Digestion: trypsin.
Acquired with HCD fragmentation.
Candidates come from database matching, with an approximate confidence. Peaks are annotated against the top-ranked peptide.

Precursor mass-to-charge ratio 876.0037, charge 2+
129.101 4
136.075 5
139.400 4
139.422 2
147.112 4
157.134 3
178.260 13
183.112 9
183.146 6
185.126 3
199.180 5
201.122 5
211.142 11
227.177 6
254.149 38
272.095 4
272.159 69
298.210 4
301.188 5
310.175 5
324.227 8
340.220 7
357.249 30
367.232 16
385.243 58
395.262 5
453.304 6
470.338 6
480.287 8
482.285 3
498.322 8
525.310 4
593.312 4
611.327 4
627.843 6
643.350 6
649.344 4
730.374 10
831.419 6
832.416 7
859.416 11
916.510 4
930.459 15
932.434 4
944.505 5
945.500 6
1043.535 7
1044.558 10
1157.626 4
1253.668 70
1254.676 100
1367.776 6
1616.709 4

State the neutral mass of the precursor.
Computed: 1749.993 Da. Method: (m/z − 1.00728) × 2.

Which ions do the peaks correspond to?
- 147.11: y1 +K
- 310.18: y2 +Y
- 480.29: y4 +GI
- 643.35: y5 +Y
- 730.37: y6 +S
- 859.42: y7 +E
- 930.46: y8 +A
- 1043.54: y9 +I
- 1253.67: y11 +PL
- 201.12: b2 +IS
- 272.16: b3 +A
- 385.24: b4 +L
- 498.32: b5 +I
- 129.10: y1-H2O
- 183.11: b2-H2O
- 254.15: b3-H2O
- 367.23: b4-H2O
- 357.25: a4
- 157.13: int. AL-CO
- 185.13: int. AL
- 199.18: int. LI-CO
- 211.14: int. IP
- 227.18: int. LI
- 298.21: int. ALI
- 324.23: int. LIP
- 395.26: int. ALIP
- 136.08: imm(Y)
- 1254.68: y11 isotope

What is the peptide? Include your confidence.
ISALIPLIAESYGIYK
Est. probability: 0.99
Other contenders: none close